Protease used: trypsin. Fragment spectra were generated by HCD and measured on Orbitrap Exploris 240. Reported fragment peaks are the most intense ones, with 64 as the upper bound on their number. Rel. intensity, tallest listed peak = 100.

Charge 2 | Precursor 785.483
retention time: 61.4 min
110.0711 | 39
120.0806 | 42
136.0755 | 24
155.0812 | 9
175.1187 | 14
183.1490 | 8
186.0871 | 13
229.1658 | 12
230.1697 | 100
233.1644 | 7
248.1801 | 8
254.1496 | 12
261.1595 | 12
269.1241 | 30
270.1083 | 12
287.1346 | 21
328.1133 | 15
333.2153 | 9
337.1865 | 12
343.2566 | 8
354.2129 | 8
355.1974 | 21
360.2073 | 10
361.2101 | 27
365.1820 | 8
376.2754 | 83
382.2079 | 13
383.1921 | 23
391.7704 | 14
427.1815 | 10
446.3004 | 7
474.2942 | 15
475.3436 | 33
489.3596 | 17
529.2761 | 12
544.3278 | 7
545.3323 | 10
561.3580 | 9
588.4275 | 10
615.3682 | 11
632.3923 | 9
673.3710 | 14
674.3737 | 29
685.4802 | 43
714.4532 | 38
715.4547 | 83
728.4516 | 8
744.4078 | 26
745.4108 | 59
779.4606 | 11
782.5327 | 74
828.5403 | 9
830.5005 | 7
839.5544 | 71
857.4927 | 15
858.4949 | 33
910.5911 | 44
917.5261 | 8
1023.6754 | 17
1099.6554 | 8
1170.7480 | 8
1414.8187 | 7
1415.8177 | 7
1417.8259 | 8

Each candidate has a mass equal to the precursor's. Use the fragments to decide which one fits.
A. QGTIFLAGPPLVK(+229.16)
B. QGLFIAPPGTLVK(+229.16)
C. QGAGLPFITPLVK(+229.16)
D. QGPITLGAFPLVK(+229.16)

Candidate A. Matched b and y fragment ions: 11 for A, 4 for B, 5 for C and 5 for D.

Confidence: firm
Peak labels:
- 120.0806: imm(F)
- 186.0871: b2
- 230.1697: intact tag
- 269.1241: b3-18
- 270.1083: b3-17
- 287.1346: b3
- 376.2754: y1
- 382.2079: b4-18
- 383.1921: b4-17
- 475.3436: y2
- 529.2761: b5-18
- 588.4275: y3
- 685.4802: y4
- 782.5327: y5
- 839.5544: y6
- 910.5911: y7
- 1023.6754: y8
- 1170.7480: y9